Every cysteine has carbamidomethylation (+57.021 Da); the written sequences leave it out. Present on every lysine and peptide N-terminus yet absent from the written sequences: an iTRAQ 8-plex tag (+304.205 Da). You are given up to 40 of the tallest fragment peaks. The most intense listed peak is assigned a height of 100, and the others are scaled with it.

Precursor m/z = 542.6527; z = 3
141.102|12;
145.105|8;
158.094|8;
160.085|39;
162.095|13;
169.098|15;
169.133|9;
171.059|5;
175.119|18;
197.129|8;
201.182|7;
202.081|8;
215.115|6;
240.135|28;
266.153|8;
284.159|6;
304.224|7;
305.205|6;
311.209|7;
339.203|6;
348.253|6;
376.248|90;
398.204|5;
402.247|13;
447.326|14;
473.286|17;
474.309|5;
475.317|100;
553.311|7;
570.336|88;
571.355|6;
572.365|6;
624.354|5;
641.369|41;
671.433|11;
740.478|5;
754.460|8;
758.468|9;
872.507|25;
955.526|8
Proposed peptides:
1) AVPVSNIAPAAVGR - 90%
Modifications: only the fixed ones
Formula: C65[13C]7H124N21[15N]O20
Explained intensity: 83%
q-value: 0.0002
Species: Mus musculus
Neutral mass: 1624.936 Da
Residues whose order the peaks leave open: A11-G13
Ion assignments:
b2 475.317
b1 376.248
y6 570.336
y7 641.369
int. APA 240.135
b6 872.507
y1 175.119
y5 473.286
int. AP 169.098
a2 447.326
y4 402.247
int. AP-CO 141.102
b4 671.433
int. VP-CO 169.133
b5 758.468
y10 955.526
int. VP 197.129
int. SN 202.081
y1-NH3 158.094
y8 754.460
y6-NH3 553.311
y2-NH3 215.115
int. PVS 284.159
int. PAAV 339.203
b3 572.365
a1 348.253
int. PVSN 398.204
y7-NH3 624.354

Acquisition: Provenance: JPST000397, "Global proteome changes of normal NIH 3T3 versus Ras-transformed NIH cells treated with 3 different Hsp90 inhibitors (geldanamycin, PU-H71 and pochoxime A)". The sample under study is from Mus musculus. The sample: material: cultured fibroblast cells; time: 24 h treatment; medium: DMEM with 10% fetal bovine serum; mixed in run: normal NIH-3T3 and Ras-transformed NIH-3T3 cells treated with vehicle (DMSO), geldanamycin, PU-H71 or pochoxime A. Protease used: trypsin. The mass spectrometer used for acquisition was TripleTOF 5600.